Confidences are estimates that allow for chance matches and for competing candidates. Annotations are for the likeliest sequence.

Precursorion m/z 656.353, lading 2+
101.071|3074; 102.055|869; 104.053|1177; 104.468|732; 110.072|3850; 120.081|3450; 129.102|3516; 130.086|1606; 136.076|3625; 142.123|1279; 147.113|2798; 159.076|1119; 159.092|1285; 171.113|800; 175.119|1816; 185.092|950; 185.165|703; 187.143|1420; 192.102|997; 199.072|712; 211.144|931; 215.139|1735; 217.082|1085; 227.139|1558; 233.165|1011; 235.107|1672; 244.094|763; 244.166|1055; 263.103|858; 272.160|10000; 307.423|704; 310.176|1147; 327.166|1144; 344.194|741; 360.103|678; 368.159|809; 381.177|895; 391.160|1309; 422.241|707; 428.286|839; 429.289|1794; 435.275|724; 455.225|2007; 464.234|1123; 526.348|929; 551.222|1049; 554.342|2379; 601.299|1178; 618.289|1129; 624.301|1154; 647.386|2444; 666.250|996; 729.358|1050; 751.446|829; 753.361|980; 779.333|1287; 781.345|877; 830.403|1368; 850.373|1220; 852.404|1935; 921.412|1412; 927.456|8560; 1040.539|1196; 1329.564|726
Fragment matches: 101.071 [Imm-Q]; 129.102 [y1-H2O]; 130.086 [y1-NH3]; 136.076 [Imm-Y]; 147.113 [y1]; 159.076 [b2]; 244.166 [a3]; 272.160 [b3]; 310.176 [y2]; 327.166 [internal PTQ]; 455.225 [y7-H2O++]; 464.234 [y7++]; 601.299 [y4]; 618.289 [internal PTQQY]; 729.358 [y5]; 830.403 [y6]; 927.456 [y7]; 1040.539 [y8]
First choice: TGILPTQQYYK [0.99]
Modifications: none; Matched intensity: 45%; Organism: Dicentrarchus labrax; Precursor neutral mass: 1310.691 Da; Residues whose order the peaks leave open: T1-G2, Q8-Y9

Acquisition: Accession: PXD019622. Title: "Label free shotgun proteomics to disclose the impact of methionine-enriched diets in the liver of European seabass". Organism: Dicentrarchus labrax. Conditions of this sample: material: liver; time: 85 days of feeding. The protein sample was treated with trypsin for digestion. Spectra were acquired on Q Exactive.